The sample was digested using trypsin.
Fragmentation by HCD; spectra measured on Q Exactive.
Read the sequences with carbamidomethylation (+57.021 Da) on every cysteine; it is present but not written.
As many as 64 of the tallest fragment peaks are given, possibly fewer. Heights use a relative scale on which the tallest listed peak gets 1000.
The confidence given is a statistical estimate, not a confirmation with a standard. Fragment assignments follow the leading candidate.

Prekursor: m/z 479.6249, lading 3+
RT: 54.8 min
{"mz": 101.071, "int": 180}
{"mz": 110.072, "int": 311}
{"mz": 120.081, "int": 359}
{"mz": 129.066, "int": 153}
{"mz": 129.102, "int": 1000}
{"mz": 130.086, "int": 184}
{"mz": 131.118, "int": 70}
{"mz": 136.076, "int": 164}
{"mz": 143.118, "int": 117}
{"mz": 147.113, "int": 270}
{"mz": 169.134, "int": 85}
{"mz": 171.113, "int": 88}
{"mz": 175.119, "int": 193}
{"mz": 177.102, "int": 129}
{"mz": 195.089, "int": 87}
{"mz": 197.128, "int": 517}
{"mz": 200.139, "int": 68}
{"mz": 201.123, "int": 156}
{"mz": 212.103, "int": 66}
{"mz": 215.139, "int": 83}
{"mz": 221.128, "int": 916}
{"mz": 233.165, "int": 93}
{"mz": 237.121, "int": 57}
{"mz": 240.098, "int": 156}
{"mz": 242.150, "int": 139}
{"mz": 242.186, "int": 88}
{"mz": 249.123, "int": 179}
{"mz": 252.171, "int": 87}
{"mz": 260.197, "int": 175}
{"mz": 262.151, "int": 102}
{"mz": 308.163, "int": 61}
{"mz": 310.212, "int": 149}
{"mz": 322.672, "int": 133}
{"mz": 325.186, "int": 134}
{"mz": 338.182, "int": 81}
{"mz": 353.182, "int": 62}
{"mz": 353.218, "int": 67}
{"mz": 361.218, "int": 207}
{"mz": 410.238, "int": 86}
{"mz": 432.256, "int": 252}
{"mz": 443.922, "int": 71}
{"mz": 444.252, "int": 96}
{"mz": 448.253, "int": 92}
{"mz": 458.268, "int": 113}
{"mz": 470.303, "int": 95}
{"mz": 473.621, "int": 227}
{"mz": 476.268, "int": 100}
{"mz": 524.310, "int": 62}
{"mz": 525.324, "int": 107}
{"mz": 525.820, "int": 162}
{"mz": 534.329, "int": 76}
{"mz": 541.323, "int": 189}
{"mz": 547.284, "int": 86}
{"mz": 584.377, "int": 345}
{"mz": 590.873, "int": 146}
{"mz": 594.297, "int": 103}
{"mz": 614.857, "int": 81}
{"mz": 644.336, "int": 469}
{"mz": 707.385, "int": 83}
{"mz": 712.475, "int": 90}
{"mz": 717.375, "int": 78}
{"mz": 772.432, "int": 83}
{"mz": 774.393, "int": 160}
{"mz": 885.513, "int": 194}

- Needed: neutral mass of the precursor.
  The expression (m/z − 1.00728) × 3 evaluates to 1435.853 Da.

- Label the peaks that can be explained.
  101.07 a1 | 129.10 y1-H2O | 130.09 y1-NH3 | 147.11 y1 | 240.10 b2-NH3 | 242.19 y2-H2O | 260.20 y2 | 325.19 internal PVQ | 353.18 b3-NH3 | 470.30 y8^2 | 473.62 p-H2O^3 | 525.82 y9-NH3^2 | 534.33 y9^2 | 584.38 y5 | 590.87 y10^2 | 594.30 b5-H2O | 707.39 b6-H2O | 712.48 y6

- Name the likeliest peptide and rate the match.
  #1 QQLQNIKPVQLK - 0.99

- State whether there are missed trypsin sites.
  Missed cleavages: none.

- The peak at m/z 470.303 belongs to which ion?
  Ion: y8^2. m/z: 470.303. Corresponds to the last 8 residues (NIKPVQLK), charge 2+.